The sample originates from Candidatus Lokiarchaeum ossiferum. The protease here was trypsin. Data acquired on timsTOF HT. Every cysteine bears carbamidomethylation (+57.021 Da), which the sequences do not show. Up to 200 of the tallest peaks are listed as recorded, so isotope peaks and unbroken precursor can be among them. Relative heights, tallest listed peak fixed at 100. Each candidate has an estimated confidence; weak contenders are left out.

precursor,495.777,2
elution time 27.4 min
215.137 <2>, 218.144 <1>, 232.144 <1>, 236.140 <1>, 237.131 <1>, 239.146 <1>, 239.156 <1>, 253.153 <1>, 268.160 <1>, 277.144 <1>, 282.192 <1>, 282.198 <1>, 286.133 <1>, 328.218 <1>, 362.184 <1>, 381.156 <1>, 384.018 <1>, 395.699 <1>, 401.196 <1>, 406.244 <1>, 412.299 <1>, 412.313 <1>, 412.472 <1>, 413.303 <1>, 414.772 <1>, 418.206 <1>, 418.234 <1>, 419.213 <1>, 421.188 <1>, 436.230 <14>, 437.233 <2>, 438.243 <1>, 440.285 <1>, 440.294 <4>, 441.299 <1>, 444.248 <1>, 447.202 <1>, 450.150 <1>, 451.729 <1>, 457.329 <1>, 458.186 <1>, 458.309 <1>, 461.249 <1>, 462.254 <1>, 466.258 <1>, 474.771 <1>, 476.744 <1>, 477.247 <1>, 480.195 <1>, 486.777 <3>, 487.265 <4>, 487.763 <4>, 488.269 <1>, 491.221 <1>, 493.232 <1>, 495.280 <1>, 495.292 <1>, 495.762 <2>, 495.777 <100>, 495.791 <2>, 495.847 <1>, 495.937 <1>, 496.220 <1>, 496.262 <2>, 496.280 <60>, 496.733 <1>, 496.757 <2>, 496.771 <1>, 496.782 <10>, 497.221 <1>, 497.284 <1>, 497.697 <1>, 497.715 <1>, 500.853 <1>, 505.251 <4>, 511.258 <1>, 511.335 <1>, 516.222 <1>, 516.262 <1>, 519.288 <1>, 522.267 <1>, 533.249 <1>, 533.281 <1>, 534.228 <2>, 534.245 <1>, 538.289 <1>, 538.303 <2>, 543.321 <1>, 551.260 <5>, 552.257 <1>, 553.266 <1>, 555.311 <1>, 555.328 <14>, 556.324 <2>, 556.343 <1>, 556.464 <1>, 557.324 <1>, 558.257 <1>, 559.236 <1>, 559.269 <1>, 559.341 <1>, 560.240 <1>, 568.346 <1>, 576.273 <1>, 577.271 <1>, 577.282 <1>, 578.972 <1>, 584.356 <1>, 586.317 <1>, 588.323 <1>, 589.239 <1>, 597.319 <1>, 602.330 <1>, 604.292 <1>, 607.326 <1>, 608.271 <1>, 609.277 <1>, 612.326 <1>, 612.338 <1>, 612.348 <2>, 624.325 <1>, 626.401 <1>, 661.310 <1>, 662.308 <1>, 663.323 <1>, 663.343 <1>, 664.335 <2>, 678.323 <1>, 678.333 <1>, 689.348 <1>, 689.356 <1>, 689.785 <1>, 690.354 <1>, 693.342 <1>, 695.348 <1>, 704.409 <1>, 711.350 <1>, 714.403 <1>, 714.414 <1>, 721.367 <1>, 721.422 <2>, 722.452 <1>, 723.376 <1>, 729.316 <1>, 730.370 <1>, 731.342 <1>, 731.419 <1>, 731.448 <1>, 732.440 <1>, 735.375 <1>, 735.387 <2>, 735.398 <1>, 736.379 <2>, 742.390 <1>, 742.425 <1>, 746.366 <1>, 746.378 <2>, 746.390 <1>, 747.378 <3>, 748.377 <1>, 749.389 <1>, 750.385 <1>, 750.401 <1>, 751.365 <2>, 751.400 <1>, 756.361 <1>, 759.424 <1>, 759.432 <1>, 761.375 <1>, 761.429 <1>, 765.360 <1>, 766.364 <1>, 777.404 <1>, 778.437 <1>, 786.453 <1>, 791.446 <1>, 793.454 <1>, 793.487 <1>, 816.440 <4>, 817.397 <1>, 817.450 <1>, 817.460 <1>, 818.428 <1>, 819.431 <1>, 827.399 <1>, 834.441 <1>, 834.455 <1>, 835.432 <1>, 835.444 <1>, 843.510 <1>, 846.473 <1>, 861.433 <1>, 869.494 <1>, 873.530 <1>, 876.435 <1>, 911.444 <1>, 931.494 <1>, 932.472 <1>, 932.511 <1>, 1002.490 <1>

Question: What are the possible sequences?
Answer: RVAIN(+0.98)GFGR
Match confidence: 99%

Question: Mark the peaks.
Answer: y2 at 232.144; y4 at 436.230; y5 at 551.260; y6 at 664.335; y7 at 735.375; y8 at 834.441; b4 at 440.294; b5 at 555.328; b6 at 612.348; b7 at 759.424; b8 at 816.440; y3-NH3 at 362.184; y5-NH3 at 534.228; b2-NH3 at 239.146; b5-NH3 at 538.303; b7-NH3 at 742.390; a6 at 584.356; a7 at 731.419; precursor-H2O++ at 486.777; precursor-NH3++ at 487.265; precursor++ at 495.777; y4 M+1 at 437.233; b4 M+1 at 441.299; precursor-NH3++ M+1 at 487.763; precursor-NH3++ M+2 at 488.269; b8 M+1 at 817.450; y8 M+1 at 835.444

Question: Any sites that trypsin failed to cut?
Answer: 1, namely after R1.

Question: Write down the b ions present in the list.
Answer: b4, b5, b6, b7 and b8.